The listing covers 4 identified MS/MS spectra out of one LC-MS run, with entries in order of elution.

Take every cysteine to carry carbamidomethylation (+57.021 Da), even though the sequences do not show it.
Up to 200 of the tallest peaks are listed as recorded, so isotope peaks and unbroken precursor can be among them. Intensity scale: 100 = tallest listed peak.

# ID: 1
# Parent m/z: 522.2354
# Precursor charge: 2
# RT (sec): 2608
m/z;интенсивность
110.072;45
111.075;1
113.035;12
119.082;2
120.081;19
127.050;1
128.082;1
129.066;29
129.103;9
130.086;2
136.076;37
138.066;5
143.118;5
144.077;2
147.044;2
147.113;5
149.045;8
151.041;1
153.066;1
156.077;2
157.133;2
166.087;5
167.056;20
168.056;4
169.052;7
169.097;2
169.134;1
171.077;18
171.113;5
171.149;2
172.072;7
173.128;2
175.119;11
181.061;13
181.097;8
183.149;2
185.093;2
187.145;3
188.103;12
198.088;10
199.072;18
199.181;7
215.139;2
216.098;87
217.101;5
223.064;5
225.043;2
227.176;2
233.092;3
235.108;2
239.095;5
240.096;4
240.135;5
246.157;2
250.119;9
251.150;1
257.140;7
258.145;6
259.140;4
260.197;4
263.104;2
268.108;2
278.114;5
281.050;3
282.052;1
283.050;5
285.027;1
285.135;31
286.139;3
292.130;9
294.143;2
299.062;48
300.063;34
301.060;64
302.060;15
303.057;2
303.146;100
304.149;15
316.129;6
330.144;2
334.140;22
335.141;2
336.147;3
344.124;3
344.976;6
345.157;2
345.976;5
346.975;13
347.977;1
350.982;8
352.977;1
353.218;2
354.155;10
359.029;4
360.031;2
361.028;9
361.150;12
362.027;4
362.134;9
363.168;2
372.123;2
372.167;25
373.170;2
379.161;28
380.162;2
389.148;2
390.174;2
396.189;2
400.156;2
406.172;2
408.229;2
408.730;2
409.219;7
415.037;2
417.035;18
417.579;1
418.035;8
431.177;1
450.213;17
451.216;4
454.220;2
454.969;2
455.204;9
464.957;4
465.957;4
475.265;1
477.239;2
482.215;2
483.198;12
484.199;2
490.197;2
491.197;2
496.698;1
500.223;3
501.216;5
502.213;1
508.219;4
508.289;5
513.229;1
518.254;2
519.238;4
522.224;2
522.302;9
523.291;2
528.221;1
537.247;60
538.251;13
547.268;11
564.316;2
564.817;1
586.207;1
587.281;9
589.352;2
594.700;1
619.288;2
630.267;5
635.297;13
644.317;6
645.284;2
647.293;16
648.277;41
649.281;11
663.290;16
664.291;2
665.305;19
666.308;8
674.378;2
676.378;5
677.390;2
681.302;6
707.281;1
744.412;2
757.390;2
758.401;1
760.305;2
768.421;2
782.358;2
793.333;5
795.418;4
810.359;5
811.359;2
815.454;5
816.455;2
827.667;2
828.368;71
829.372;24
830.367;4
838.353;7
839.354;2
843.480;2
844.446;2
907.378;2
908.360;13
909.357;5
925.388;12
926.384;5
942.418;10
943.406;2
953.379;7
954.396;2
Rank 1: TNYQSFHF - near certain, 99%
Chemical formula: C49H62N12O14 | Calculated mass: 1042.4508 Da | Bonds covered: 7 of 7 | Organism: Homo sapiens
Identified fragments: 110.07 is imm H | 111.08 is imm H M+1 | 120.08 is imm F | 136.08 is imm Y | 166.09 is y1 | 188.10 is a2 | 198.09 is b2-H2O | 199.07 is b2-NH3 | 216.10 is b2 | 217.10 is b2 M+1 | 235.11 is internal SF | 250.12 is internal NY-CO | 278.11 is internal NY | 285.14 is y2-H2O | 286.14 is y2-H2O M+1 | 292.13 is internal YQ | 303.15 is y2 | 304.15 is y2 M+1 | 345.16 is internal QSF-H2O | 354.16 is internal SFH-H2O | 361.15 is b3-H2O | 362.13 is b3-NH3 | 363.17 is internal QSF | 372.17 is internal SFH | 373.17 is internal SFH M+1 | 379.16 is b3 | 380.16 is b3 M+1 | 406.17 is y6-NH3++ | 431.18 is b7-NH3++ | 450.21 is y3 | 451.22 is y3 M+1 | 490.20 is b4-NH3 | 500.22 is internal QSFH | 513.23 is parent-H2O++ | 519.24 is y4-H2O | 537.25 is y4 | 538.25 is y4 M+1 | 647.29 is y5-H2O | 648.28 is y5-NH3 | 649.28 is y5-NH3 M+1 | 665.31 is y5 | 666.31 is y5 M+1 | 810.36 is y6-H2O | 811.36 is y6-H2O M+1 | 828.37 is y6 | 829.37 is y6 M+1 | 925.39 is y7-NH3 | 926.38 is y7-NH3 M+1 | 942.42 is y7

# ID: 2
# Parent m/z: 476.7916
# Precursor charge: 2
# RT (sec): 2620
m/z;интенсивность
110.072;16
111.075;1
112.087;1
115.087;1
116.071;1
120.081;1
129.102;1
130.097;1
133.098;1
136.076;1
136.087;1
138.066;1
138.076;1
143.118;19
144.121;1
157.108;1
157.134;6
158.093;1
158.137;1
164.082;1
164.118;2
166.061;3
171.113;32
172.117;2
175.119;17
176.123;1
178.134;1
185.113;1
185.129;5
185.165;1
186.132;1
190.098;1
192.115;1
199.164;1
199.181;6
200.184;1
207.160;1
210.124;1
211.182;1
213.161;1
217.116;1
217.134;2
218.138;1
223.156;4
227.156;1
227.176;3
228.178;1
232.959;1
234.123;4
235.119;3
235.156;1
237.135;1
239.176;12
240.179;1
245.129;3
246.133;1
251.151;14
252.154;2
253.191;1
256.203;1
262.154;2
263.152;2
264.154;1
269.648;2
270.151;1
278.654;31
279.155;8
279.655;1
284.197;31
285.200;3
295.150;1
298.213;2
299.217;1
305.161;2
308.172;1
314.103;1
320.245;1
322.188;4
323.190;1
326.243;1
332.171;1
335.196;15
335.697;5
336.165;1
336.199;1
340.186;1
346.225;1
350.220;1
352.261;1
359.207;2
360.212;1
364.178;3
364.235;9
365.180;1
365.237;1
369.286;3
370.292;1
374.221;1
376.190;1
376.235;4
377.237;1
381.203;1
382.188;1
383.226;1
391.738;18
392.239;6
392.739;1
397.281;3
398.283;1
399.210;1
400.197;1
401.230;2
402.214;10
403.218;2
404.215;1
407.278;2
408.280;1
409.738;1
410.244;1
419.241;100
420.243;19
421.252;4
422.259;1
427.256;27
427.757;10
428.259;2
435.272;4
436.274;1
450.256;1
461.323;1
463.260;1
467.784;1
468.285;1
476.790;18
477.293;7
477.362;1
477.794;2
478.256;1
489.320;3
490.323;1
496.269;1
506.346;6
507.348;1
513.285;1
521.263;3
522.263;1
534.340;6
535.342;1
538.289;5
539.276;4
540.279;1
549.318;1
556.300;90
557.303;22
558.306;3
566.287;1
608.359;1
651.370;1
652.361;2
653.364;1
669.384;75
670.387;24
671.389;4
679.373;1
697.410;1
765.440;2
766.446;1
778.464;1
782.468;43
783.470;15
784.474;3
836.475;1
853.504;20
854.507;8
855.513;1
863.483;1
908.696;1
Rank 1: VAILHPFR - near certain, 99%
Chemical formula: C46H73N13O9 | Calculated mass: 951.5654 Da | Bonds covered: 7 of 7 | Organism: Homo sapiens
Identified fragments: 110.07 is imm H | 111.08 is imm H M+1 | 112.09 is imm R-NH3 | 120.08 is imm F | 143.12 is a2 | 144.12 is a2 M+1 | 157.11 is y1-H2O | 157.13 is internal AI-CO | 158.09 is y1-NH3 | 158.14 is internal AI-CO M+1 | 171.11 is b2 | 172.12 is b2 M+1 | 175.12 is y1 | 176.12 is y1 M+1 | 185.13 is internal AI | 186.13 is internal AI M+1 | 199.18 is internal IL-CO | 200.18 is internal IL-CO M+1 | 217.13 is internal PF-CO | 218.14 is internal PF-CO M+1 | 223.16 is internal LH-CO | 227.18 is internal IL | 228.18 is internal IL M+1 | 235.12 is internal HP | 245.13 is internal PF | 246.13 is internal PF M+1 | 251.15 is internal LH | 252.15 is internal LH M+1 | 256.20 is a3 | 278.65 is y4++ | 279.16 is y4++ M+1 | 279.66 is y4++ M+2 | 284.20 is b3 | 285.20 is b3 M+1 | 298.21 is internal AIL | 299.22 is internal AIL M+1 | 305.16 is y2-NH3 | 322.19 is y2 | 323.19 is y2 M+1 | 335.20 is y5++ | 335.70 is y5++ M+1 | 336.20 is y5++ M+2 | 364.24 is internal ILH | 365.24 is internal ILH M+1 | 369.29 is a4 | 370.29 is a4 M+1 | 382.19 is internal HPF | 383.23 is y6-NH3++ | 391.74 is y6++ | 392.24 is y6++ M+1 | 392.74 is y6++ M+2 | 397.28 is b4 | 398.28 is b4 M+1 | 401.23 is y3-H2O | 402.21 is y3-NH3 | 403.22 is y3-NH3 M+1 | 419.24 is y3 | 420.24 is y3 M+1 | 427.26 is y7++ | 427.76 is y7++ M+1 | 428.26 is y7++ M+2 | 435.27 is internal AILH | 436.27 is internal AILH M+1 | 467.78 is parent-H2O++ | 468.29 is parent-H2O++ M+1 | 476.79 is parent++ | 477.29 is parent++ M+1 | 477.79 is parent++ M+2 | 506.35 is a5 | 507.35 is a5 M+1 | 534.34 is b5 | 535.34 is b5 M+1 | 538.29 is y4-H2O | 539.28 is y4-NH3 | 540.28 is y4-NH3 M+1 | 556.30 is y4 | 557.30 is y4 M+1 | 558.31 is y4 M+2 | 652.36 is y5-NH3 | 653.36 is y5-NH3 M+1 | 669.38 is y5 | 670.39 is y5 M+1 | 671.39 is y5 M+2 | 765.44 is y6-NH3 | 766.45 is y6-NH3 M+1 | 778.46 is b7 | 782.47 is y6 | 783.47 is y6 M+1 | 784.47 is y6 M+2 | 836.48 is y7-NH3 | 853.50 is y7 | 854.51 is y7 M+1 | 855.51 is y7 M+2

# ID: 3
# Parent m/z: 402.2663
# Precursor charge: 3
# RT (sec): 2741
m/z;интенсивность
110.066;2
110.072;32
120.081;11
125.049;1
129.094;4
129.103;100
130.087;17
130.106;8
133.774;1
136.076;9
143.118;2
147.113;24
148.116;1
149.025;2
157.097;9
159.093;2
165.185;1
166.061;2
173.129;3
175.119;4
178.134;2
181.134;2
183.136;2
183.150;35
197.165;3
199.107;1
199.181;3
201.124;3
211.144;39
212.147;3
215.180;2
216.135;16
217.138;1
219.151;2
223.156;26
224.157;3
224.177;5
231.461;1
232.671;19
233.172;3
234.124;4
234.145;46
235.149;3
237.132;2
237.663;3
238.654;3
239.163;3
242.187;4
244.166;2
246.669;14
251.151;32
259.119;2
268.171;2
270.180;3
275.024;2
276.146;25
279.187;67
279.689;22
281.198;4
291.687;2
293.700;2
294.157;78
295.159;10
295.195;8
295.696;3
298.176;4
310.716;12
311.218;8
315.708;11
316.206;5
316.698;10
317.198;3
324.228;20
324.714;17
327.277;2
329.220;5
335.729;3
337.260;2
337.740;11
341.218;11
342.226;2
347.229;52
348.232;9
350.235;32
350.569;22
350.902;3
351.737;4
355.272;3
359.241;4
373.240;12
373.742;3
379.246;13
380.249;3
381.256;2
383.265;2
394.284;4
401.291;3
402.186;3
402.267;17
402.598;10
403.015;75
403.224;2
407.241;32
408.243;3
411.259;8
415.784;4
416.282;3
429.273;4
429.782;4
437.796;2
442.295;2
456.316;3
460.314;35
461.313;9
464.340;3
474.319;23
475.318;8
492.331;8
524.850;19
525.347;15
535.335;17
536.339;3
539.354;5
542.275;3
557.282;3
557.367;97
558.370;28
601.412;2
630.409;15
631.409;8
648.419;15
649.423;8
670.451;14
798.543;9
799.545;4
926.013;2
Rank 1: GVHIKLPLLSK - near certain, 99%
Chemical formula: C57H101N15O13 | Calculated mass: 1203.7703 Da | Bonds covered: 9 of 10 | Organism: Homo sapiens
Identified fragments: 110.07 is imm H | 129.10 is a2 | 130.09 is y1-NH3 | 130.11 is a2 M+1 | 147.11 is y1 | 148.12 is y1 M+1 | 157.10 is b2 | 173.13 is internal LS-CO | 183.15 is internal LP-CO | 201.12 is internal LS | 211.14 is internal LP | 212.15 is internal LP M+1 | 216.14 is y2-H2O | 217.14 is y2-H2O M+1 | 223.16 is internal HI-CO | 224.16 is internal HI-CO M+1 | 234.15 is y2 | 235.15 is y2 M+1 | 237.13 is internal VH | 242.19 is internal IK | 251.15 is internal HI | 268.17 is b5++ | 270.18 is y5-H2O++ | 276.15 is b3-H2O | 279.19 is y5++ | 279.69 is y5++ M+1 | 294.16 is b3 | 295.16 is b3 M+1 | 315.71 is b6-H2O++ | 324.23 is internal LPL | 324.71 is b6++ | 329.22 is y3-H2O | 335.73 is y6++ | 347.23 is y3 | 348.23 is y3 M+1 | 350.24 is y9+++ | 350.57 is y9+++ M+1 | 350.90 is y9+++ M+2 | 355.27 is internal IKL | 373.24 is b7++ | 373.74 is b7++ M+1 | 379.25 is a4 | 380.25 is a4 M+1 | 402.27 is parent+++ | 402.60 is parent+++ M+1 | 407.24 is b4 | 408.24 is b4 M+1 | 411.26 is internal PLLS | 429.78 is b8++ | 456.32 is y8++ | 460.31 is y4 | 461.31 is y4 M+1 | 492.33 is internal HIKL | 524.85 is y9++ | 525.35 is y9++ M+1 | 535.34 is b5 | 536.34 is b5 M+1 | 539.35 is y5-H2O | 557.37 is y5 | 558.37 is y5 M+1 | 630.41 is b6-H2O | 631.41 is b6-H2O M+1 | 648.42 is b6 | 649.42 is b6 M+1 | 670.45 is y6 | 798.54 is y7 | 799.55 is y7 M+1

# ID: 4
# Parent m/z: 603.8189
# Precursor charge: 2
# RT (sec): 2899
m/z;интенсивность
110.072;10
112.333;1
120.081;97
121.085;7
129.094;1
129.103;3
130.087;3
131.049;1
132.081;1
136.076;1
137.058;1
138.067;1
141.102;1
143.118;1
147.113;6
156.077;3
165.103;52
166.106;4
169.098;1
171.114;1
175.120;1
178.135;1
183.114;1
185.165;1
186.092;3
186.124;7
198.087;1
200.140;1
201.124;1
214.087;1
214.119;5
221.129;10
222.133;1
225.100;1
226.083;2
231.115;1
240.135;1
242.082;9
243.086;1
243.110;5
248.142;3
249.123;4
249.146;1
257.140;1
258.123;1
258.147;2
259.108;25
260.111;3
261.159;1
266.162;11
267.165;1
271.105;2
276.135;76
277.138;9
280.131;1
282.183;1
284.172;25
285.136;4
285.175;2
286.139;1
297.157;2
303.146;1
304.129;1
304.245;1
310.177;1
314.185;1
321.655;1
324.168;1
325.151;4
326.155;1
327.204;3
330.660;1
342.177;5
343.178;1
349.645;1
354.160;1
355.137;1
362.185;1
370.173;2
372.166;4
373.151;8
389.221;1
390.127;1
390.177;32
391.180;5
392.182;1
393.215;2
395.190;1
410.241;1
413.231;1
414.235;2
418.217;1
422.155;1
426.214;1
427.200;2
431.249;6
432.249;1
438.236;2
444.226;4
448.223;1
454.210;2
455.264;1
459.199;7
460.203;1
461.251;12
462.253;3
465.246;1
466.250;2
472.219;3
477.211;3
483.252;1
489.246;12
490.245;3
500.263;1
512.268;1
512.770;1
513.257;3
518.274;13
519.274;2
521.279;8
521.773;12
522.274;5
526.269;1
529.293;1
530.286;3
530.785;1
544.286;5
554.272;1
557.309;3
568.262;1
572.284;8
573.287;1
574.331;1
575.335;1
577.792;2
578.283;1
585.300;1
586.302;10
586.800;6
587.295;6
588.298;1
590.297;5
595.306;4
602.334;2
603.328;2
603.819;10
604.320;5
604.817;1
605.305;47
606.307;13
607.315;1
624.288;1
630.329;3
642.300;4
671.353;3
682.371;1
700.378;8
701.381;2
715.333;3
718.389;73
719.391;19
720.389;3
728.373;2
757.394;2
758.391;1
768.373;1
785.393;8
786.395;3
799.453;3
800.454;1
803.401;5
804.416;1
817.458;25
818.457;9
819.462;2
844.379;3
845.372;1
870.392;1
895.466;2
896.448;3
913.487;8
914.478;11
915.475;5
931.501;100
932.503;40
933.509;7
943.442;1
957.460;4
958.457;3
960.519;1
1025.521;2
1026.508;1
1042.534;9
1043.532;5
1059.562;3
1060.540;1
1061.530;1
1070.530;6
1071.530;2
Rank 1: FQNVISSFHK - near certain, 99%
Chemical formula: C56H83N15O15 | Calculated mass: 1205.6193 Da | Bonds covered: 7 of 9 | Organism: Homo sapiens
Identified fragments: 110.07 is imm H | 120.08 is imm F | 121.09 is imm F M+1 | 129.10 is y1-H2O | 130.09 is y1-NH3 | 147.11 is y1 | 183.11 is internal IS-H2O | 186.12 is internal NV-CO | 201.12 is internal IS | 214.12 is internal NV | 243.11 is internal QN | 248.14 is a2 | 249.15 is a2 M+1 | 257.14 is internal FH-CO | 258.12 is b2-H2O | 259.11 is b2-NH3 | 260.11 is b2-NH3 M+1 | 266.16 is y2-H2O | 267.17 is y2-H2O M+1 | 276.14 is b2 | 277.14 is b2 M+1 | 284.17 is y2 | 285.14 is internal FH | 285.18 is y2 M+1 | 286.14 is internal FH M+1 | 327.20 is internal NVI | 342.18 is internal QNV | 343.18 is internal QNV M+1 | 362.19 is a3 | 372.17 is b3-H2O | 373.15 is b3-NH3 | 390.18 is b3 | 391.18 is b3 M+1 | 392.18 is b3 M+2 | 413.23 is y3-H2O | 414.24 is internal NVIS | 455.26 is internal QNVI | 459.20 is internal SSFH | 460.20 is internal SSFH M+1 | 461.25 is a4 | 462.25 is a4 M+1 | 466.25 is y8++ | 472.22 is b4-NH3 | 489.25 is b4 | 490.25 is b4 M+1 | 500.26 is y4-H2O | 518.27 is y4 | 519.27 is y4 M+1 | 521.28 is y9-H2O++ | 521.77 is y9-NH3++ | 522.27 is y9-NH3++ M+1 | 530.29 is y9++ | 530.79 is y9++ M+1 | 585.30 is b5-NH3 | 587.30 is y5-H2O | 588.30 is y5-H2O M+1 | 595.31 is parent-NH3++ | 603.82 is parent++ | 604.32 is parent++ M+1 | 604.82 is parent++ M+2 | 671.35 is b6-H2O | 700.38 is y6-H2O | 701.38 is y6-H2O M+1 | 718.39 is y6 | 719.39 is y6 M+1 | 720.39 is y6 M+2 | 799.45 is y7-H2O | 800.45 is y7-H2O M+1 | 817.46 is y7 | 818.46 is y7 M+1 | 819.46 is y7 M+2 | 913.49 is y8-H2O | 914.48 is y8-NH3 | 915.48 is y8-NH3 M+1 | 931.50 is y8 | 932.50 is y8 M+1 | 933.51 is y8 M+2 | 1042.53 is y9-NH3 | 1043.53 is y9-NH3 M+1 | 1059.56 is y9

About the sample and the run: The origin of the sample is Homo sapiens. Precursors were fragmented using HCD.